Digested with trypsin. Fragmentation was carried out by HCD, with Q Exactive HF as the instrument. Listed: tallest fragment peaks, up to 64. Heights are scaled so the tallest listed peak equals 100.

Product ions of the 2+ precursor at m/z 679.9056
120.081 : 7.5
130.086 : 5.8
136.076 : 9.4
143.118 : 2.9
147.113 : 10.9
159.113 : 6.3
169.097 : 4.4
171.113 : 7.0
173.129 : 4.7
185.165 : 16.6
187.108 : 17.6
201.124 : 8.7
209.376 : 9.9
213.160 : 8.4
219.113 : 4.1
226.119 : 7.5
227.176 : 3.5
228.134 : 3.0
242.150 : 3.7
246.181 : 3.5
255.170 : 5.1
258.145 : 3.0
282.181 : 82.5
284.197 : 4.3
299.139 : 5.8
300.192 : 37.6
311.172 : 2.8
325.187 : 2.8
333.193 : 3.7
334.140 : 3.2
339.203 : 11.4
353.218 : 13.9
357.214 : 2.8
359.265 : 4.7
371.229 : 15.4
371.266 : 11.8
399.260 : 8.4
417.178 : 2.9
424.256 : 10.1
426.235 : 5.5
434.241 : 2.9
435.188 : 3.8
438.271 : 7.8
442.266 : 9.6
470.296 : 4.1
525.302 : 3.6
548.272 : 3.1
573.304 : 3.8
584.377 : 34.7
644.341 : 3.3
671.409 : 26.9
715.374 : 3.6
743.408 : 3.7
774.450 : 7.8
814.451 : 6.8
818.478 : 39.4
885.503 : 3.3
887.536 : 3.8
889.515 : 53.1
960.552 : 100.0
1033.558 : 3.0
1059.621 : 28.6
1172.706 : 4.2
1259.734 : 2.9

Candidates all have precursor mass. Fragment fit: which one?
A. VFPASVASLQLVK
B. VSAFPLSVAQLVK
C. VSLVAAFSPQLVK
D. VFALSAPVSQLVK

The answer is C, VSLVAAFSPQLVK. A count of matched b and y ions gives 4 for A, 7 for B, 15 for C and 4 for D.

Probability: 0.99
Identified fragments:
147.113: y1
246.181: y2
359.265: y3
584.377: y5
671.409: y6
818.478: y7
889.515: y8
960.552: y9
1059.621: y10
1172.706: y11
1259.734: y12
187.108: b2
300.192: b3
399.260: b4
470.296: b5
130.086: y1-NH3
169.097: b2-H2O
282.181: b3-H2O
159.113: a2
371.266: a4
143.118: internal-VA-CO
171.113: internal-VA
173.129: internal-SL-CO
185.165: internal-LV-CO
201.124: internal-SL
213.160: internal-LV
219.113: internal-AF
226.119: internal-PQ
242.150: internal-QL
284.197: internal-LVA
339.203: internal-PQL
371.229: internal-SLVA
426.235: internal-SPQL
438.271: internal-PQLV
120.081: imm. F